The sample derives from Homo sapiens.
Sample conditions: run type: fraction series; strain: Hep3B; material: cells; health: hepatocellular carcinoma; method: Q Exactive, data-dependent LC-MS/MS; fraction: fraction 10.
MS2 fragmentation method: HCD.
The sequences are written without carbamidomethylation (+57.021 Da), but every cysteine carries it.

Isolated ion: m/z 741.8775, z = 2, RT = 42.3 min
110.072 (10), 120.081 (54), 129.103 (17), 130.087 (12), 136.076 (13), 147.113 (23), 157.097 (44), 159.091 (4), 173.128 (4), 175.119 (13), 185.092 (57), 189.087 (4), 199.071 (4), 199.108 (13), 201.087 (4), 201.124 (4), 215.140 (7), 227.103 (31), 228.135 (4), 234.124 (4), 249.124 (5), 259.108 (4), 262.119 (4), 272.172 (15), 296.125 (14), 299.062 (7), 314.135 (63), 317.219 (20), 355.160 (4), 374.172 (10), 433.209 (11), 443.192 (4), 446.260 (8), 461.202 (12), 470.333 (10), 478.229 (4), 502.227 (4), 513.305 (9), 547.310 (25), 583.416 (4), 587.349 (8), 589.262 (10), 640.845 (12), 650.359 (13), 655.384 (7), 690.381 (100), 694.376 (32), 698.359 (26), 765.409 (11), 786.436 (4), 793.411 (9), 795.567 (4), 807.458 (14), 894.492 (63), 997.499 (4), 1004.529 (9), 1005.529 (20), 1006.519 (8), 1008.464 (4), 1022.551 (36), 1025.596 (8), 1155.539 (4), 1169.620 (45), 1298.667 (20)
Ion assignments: 147.113 [y1] | 317.219 [y3] | 446.260 [y4] | 547.310 [y5] | 694.376 [y6] | 807.458 [y7] | 894.492 [y8] | 1022.551 [y9] | 1169.620 [y10] | 1298.667 [y11] | 698.359 [y12 2+] | 185.092 [b2] | 314.135 [b3] | 461.202 [b4] | 589.262 [b5] | 129.103 [y1-H2O] | 130.087 [y1-NH3] | 1005.529 [y9-NH3] | 296.125 [b3-H2O] | 443.192 [b4-H2O] | 157.097 [a2] | 433.209 [a4] | 173.128 [internal SL-CO] | 199.108 [internal PE-CO] | 201.124 [internal SL] | 227.103 [internal PE] | 249.124 [internal FT] | 374.172 [internal PEF] | 502.227 [internal PEFQ] | 120.081 [imm(F)]
Top candidate: SPEFQSLFTEGLK (firm)
Calculated mass: 1481.7402 Da | Precursor error: +0.2 ppm | Matched intensity: 68% | Order taken from the database: G11-L12